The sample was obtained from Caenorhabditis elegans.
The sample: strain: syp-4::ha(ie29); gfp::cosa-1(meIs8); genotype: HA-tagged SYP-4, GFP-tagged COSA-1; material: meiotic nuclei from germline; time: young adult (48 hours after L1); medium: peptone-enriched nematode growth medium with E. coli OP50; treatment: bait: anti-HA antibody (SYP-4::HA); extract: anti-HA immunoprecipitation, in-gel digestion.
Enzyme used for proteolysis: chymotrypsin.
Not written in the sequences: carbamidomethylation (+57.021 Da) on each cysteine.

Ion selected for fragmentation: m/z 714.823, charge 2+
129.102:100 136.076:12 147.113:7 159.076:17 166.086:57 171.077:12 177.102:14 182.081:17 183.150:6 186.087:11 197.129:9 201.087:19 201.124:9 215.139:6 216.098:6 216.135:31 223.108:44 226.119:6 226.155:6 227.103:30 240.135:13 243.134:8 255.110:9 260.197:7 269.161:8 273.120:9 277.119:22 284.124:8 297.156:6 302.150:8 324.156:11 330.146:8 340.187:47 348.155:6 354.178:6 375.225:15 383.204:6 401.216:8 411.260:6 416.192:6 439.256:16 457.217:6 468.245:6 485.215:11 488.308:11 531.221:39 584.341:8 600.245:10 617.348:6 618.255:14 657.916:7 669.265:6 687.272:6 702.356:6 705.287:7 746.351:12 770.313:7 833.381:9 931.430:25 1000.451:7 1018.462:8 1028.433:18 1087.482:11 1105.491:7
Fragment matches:
ion	m/z
y1 +F	166.09
y2 +G	223.11
y3 +T	324.16
y11	1028.43
b3 +GGA	186.09
b4 +S	273.12
b5 +K	401.22
b8 +PGF	702.36
b11 +GGD	931.43
b12 +S	1018.46
b13 +S	1105.49
b4-H2O	255.11
b5-H2O	383.20
b11-H2O++	457.22
b12-H2O	1000.45
b13-H2O	1087.48
GAS internal	216.10
PGF internal	302.15
PGFGG internal	416.19
PGFGGD internal	531.22
Peptide call: GGASKPGFGGDSSTGF (confident)
PTMs: none; Share of listed intensity explained: 34%; Bond coverage: 9 of 15; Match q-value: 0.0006; Protein: ATP-dependent RNA helicase glh-4 (glh-4, O76743); Observed mass: 1427.631 Da; Residues whose order the peaks leave open: G1-A3, P6-F8, G9-D11